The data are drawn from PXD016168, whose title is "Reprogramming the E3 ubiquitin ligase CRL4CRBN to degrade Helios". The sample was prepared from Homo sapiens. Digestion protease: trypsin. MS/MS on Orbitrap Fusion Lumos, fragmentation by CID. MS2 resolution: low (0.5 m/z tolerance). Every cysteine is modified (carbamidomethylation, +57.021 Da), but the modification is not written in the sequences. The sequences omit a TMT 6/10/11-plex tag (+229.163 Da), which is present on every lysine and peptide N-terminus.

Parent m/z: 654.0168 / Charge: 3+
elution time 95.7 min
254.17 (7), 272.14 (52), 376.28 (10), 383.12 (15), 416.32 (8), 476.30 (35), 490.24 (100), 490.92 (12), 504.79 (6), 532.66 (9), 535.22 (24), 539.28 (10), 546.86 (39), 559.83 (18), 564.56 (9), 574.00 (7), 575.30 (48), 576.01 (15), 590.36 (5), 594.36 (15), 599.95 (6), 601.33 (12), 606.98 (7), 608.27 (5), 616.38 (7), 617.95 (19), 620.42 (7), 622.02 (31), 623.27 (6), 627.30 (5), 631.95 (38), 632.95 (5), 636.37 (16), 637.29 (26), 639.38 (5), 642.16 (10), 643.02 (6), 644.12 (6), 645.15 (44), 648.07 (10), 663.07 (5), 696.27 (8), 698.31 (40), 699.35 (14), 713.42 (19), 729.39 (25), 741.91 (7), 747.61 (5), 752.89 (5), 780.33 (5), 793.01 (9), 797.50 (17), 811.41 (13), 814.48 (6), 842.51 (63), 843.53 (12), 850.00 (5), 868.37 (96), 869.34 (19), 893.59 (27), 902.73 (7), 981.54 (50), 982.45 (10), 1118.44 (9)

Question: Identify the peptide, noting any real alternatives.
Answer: ELEQLHLGLYGTSDR (99%)

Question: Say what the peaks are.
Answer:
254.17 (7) ?, 272.14 (52) y2-H2O, 376.28 (10) ?, 383.12 (15) ?, 416.32 (8) ?, 476.30 (35) ?, 490.24 (100) b6++, 490.92 (12) ?, 504.79 (6) ?, 532.66 (9) ?, 535.22 (24) y5, 539.28 (10) ?, 546.86 (39) b7++, 559.83 (18) y10++, 564.56 (9) ?, 574.00 (7) ?, 575.30 (48) b8++, 576.01 (15) ?, 590.36 (5) ?, 594.36 (15) ?, 599.95 (6) ?, 601.33 (12) b3, 606.98 (7) ?, 608.27 (5) ?, 616.38 (7) y11++, 617.95 (19) ?, 620.42 (7) ?, 622.02 (31) ?, 623.27 (6) ?, 627.30 (5) ?, 631.95 (38) b9++, 632.95 (5) ?, 636.37 (16) ?, 637.29 (26) ?, 639.38 (5) ?, 642.16 (10) ?, 643.02 (6) ?, 644.12 (6) ?, 645.15 (44) ?, 648.07 (10) precursor-H2O+++, 663.07 (5) ?, 696.27 (8) ?, 698.31 (40) y6, 699.35 (14) y6 13C, 713.42 (19) b10++, 729.39 (25) b4, 741.91 (7) b11++, 747.61 (5) ?, 752.89 (5) ?, 780.33 (5) ?, 793.01 (9) ?, 797.50 (17) ?, 811.41 (13) y7, 814.48 (6) a5, 842.51 (63) b5, 843.53 (12) b5 13C, 850.00 (5) ?, 868.37 (96) y8, 869.34 (19) y8 13C, 893.59 (27) b14++, 902.73 (7) ?, 981.54 (50) y9, 982.45 (10) y9 13C, 1118.44 (9) y10

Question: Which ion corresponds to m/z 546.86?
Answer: m/z 546.86 is assigned as b7++, that is, the first 7 residues (ELEQLHL), charge 2+.